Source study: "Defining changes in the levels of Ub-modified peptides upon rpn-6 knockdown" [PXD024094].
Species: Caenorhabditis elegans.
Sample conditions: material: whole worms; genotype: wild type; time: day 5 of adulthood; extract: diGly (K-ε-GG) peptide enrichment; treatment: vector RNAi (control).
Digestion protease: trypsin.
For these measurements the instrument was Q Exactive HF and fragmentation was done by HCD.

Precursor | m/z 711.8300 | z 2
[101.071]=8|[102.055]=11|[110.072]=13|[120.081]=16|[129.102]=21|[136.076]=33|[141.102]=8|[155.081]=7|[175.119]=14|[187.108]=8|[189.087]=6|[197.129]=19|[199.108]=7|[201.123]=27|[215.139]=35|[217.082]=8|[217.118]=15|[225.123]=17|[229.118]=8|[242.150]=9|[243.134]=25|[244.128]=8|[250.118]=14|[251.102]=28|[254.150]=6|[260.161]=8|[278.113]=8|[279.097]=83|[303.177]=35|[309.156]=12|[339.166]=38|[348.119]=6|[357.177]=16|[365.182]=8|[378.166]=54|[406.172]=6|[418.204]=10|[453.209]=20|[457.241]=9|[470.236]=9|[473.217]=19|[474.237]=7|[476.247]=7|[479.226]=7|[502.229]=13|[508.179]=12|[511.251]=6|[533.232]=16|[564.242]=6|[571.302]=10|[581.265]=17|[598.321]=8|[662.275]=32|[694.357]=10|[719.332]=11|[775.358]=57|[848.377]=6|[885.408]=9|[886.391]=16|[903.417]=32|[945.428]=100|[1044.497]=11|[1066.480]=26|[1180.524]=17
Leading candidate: ELNYQLEDDQR (99%)
Elemental formula: C59H91N17O24 | Theoretical neutral mass: 1421.6423 Da | Error: +2.2 ppm | Bonds covered: 9 of 10 | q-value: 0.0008 | Observed mass: 1421.645 Da | Termini: one end was not made by the enzyme | Residues the ladder does not order: E1-L2
Assigned peaks: 175.119 (y1); 303.177 (y2); 418.204 (y3); 533.232 (y4); 662.275 (y5); 775.358 (y6); 903.417 (y7); 1066.480 (y8); 1180.524 (y9); 243.134 (b2); 357.177 (b3); 885.408 (y7-H2O); 886.391 (y7-NH3); 225.123 (b2-H2O); 339.166 (b3-H2O); 502.229 (b4-H2O); 102.055 (a1); 215.139 (a2); 406.172 (internal NYQ); 101.071 (imm. Q); 136.076 (imm. Y)